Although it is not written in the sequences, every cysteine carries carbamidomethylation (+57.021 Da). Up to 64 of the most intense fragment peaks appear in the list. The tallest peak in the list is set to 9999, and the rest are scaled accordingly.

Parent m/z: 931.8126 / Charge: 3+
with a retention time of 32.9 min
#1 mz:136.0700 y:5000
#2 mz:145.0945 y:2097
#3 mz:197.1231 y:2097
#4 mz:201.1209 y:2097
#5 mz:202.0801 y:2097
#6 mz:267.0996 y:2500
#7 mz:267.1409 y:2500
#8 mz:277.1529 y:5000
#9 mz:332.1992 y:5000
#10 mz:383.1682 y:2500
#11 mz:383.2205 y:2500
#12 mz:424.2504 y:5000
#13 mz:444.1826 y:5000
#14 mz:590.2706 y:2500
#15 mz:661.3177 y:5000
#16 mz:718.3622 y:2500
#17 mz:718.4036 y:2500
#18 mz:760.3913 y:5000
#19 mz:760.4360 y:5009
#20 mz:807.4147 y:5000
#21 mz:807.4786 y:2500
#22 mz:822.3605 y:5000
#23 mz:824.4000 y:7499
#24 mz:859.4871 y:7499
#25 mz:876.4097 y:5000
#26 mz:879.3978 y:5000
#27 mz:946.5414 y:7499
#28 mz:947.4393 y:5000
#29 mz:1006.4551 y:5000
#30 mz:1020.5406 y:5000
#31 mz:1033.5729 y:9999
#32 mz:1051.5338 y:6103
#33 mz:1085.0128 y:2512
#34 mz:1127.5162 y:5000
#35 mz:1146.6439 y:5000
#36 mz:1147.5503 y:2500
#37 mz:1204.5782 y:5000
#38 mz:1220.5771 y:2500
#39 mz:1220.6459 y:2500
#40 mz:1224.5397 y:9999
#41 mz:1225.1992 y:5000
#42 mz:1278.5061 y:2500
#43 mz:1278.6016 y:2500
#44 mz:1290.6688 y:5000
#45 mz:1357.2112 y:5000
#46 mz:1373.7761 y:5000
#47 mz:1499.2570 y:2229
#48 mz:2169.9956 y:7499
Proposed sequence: HFTSQFQAYNPVNILSSVPSSAASLK, 90%
Modified residues: none | Chemical formula: C126H193N33O39 | Precursor error: +0.9 ppm | Bond coverage: 7 of 25 | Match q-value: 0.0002 | Observed mass: 2792.416 Da
Fragment matches: 201.1209 -> y4-NH3²⁺, 824.4000 -> b14²⁺, 859.4871 -> y9, 876.4097 -> b7, 947.4393 -> b8, 1033.5729 -> y11, 1146.6439 -> y12, 1224.5397 -> b10, 1373.7761 -> y14

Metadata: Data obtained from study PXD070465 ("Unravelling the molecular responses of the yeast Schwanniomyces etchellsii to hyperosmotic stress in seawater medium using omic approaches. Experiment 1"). Recorded for this sample: organism: Schwanniomyces etchellsii; strain: CECT 11406; material: yeast cells. Protein cleavage by trypsin. The instrument used was TripleTOF 6600+.